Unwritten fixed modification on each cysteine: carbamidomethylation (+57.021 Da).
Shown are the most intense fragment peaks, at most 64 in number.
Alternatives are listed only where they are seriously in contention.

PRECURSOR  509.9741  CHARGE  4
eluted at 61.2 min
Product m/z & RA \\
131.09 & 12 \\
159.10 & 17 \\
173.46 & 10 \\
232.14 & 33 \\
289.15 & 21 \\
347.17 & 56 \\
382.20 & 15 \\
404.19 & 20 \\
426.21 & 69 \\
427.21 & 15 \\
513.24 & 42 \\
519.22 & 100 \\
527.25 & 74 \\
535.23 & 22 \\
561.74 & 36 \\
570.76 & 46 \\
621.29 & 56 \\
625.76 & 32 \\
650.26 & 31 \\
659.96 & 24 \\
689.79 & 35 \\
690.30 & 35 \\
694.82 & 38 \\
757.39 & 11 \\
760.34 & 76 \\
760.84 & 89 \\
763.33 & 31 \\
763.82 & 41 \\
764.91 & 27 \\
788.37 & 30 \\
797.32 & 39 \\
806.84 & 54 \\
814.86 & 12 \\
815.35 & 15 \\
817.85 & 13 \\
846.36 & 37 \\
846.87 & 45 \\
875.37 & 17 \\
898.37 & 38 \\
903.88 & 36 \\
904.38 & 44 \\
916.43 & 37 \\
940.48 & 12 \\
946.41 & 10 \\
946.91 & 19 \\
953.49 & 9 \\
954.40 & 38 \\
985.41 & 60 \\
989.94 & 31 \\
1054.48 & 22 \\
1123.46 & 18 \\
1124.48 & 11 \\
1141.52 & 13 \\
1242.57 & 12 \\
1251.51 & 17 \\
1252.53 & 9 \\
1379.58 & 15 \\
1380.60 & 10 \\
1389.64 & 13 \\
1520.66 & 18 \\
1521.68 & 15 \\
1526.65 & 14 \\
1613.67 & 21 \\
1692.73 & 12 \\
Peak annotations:
131.09 z1
232.14 z2
289.15 c3
347.17 z3
404.19 z4
426.21 c4
513.24 c5
519.22 z5
527.25 c9(2+)
535.23 y5
561.74 z10(2+)
570.76 c10(2+)
621.29 c11(2+)
625.76 z11(2+)
650.26 z6
689.79 z12(2+)
690.30 z12(2+) iso1
694.82 c12(2+)
760.34 c13(2+)
760.84 c13(2+) iso1
763.33 z13(2+)
763.82 z13(2+) iso1
788.37 c7
797.32 z7
806.84 z14(2+)
817.85 c14(2+)
846.36 c15(2+)
846.87 c15(2+) iso1
875.37 z15(2+)
898.37 z8
903.88 c16(2+)
904.38 c16(2+) iso1
916.43 c8
946.41 z17(2+)
946.91 z17(2+) iso1
954.40 c17(2+)
985.41 z9
1526.65 z13+H
Peptide call: EAAHSFQQHSTFMDGDTK
Confidence in the match: near certain
Runners-up: nothing close
Modifications: none
Molecular formula: C86H125N25O31S
Theoretical neutral mass: 2035.8694 Da
Precursor error: -1.0 ppm
Bonds covered: 16 of 17
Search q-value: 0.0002

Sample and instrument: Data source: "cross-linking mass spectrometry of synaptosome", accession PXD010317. Organism: Mus musculus. Sample details: run type: fraction series; strain: C57BL/6; material: hippocampus; extract: synaptosome fraction; treatment: DSSO cross-linking; fraction: SCX fraction 19. Digestion: trypsin. Data were collected with ETD fragmentation on LTQ Orbitrap Elite.